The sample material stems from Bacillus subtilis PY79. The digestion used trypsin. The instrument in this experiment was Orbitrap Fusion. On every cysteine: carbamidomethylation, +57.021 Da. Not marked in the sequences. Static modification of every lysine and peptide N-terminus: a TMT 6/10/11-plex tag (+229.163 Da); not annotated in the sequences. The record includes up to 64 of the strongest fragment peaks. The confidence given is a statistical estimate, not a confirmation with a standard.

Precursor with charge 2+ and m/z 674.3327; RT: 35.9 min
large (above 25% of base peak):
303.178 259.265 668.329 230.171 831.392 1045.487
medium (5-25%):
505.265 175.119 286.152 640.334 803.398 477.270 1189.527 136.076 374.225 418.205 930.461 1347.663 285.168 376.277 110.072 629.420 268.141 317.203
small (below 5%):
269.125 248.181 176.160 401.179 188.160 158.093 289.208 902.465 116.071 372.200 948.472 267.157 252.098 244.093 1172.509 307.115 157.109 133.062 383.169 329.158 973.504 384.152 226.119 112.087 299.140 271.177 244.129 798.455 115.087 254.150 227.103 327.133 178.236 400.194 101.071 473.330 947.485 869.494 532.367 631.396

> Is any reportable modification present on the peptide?
Yes, it has deamidation on N7.

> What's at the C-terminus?
R, arginine.

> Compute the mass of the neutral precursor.
It comes to 1346.651 Da, via (m/z − 1.00728) × 2.

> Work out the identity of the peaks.
303.178 y2, 668.329 b4, 230.171 intact tag, 831.392 b5, 1045.487 b7, 505.265 b3, 175.119 y1, 286.152 y2-17, 640.334 a4, 803.398 a5, 477.270 a3, 136.076 imm(Y), 374.225 b2, 418.205 y3, 930.461 b6, 1347.663 prec, 285.168 y2-18, 317.203 b1, 401.179 y3-17, 158.093 y1-17, 289.208 a1, 902.465 a6, 244.093 int N(deam)Q, 157.109 y1-18, 112.087 imm(R-17), 299.140 int YY-28, 327.133 int YY, 400.194 y3-18, 101.071 imm(Q)

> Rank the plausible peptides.
SGMYYVN(deam)QR (prob. 99%)

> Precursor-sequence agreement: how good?
Using the theoretical m/z of 674.3319, one obtains an error of +1.2 ppm.

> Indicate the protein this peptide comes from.
Small ribosomal subunit protein uS2 (rpsB, P21464), residues 87 to 95.